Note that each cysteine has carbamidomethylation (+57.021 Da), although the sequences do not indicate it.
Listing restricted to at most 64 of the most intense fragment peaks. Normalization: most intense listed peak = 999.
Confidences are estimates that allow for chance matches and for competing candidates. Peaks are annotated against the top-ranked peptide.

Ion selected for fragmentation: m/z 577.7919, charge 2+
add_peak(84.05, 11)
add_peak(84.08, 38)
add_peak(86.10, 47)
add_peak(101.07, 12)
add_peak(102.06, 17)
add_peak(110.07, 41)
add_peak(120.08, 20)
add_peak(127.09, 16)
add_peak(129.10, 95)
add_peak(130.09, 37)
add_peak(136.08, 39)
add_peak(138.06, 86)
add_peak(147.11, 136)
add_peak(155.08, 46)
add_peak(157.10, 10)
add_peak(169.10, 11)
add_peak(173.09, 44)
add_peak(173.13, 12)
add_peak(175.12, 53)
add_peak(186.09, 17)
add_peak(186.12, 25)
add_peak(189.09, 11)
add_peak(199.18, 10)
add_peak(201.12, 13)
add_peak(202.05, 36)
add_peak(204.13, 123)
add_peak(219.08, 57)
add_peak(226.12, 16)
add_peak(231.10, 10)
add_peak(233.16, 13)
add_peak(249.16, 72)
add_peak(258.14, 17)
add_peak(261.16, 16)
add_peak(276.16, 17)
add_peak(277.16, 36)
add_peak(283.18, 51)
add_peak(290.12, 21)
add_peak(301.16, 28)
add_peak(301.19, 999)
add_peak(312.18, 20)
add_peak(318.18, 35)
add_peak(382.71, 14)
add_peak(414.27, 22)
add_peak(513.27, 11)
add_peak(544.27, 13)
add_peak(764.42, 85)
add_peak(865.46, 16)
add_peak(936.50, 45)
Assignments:
84.05	Imm-Q-17
86.10	Imm-L/I
101.07	Imm-Q
110.07	Imm-H
155.08	b2-64
175.12	y1
219.08	b2
226.12	b3-64
290.12	b3
312.18	y2
382.71	y6^2
764.42	y6
865.46	y7
936.50	y8
Possible peptides: {"AM[+15.9949]ATPNQIHR": "99%"}
Elemental formula: C47H79N17O15S
Matched intensity: 18%
Cleavages seen: 5 of 9
Protein's organism: Caenorhabditis elegans
Measured neutral mass: 1153.569 Da

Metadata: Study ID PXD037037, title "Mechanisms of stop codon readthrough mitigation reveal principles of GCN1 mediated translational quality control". Organisms in this study: Caenorhabditis elegans and Homo sapiens. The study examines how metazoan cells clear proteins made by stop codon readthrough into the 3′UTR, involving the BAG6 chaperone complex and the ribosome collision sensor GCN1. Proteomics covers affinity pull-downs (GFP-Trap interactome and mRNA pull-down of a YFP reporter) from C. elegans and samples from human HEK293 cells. Peptides were produced with trypsin as the protease. Measured on Q Exactive HF (HCD).